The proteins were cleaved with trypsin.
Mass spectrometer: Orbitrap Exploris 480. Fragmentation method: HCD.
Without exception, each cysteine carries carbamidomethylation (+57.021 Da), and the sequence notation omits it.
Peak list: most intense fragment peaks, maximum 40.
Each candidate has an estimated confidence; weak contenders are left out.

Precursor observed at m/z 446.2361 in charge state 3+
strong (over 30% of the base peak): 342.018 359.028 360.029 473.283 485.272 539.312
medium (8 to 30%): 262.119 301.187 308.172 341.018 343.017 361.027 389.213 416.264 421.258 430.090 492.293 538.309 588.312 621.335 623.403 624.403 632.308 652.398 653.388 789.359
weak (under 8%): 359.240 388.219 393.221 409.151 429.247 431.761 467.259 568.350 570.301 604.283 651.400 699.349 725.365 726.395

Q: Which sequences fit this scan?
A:
1. VHALAEQDGGLAR (confidence 99%)

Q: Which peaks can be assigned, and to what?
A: 308.172 (b3), 359.240 (y3), 416.264 (y4), 421.258 (b4), 473.283 (y5), 492.293 (b5), 570.301 (y6-H2O), 588.312 (y6), 621.335 (b6), 699.349 (y7-NH3)
Likely co-fragmented peptide: NFM[+15.9949]PSPGK/2 at m/z 447.21, with 262.119 (b2), 301.187 (y3), 388.219 (y4), 409.151 (b3), 485.272 (y5), 632.308 (y6)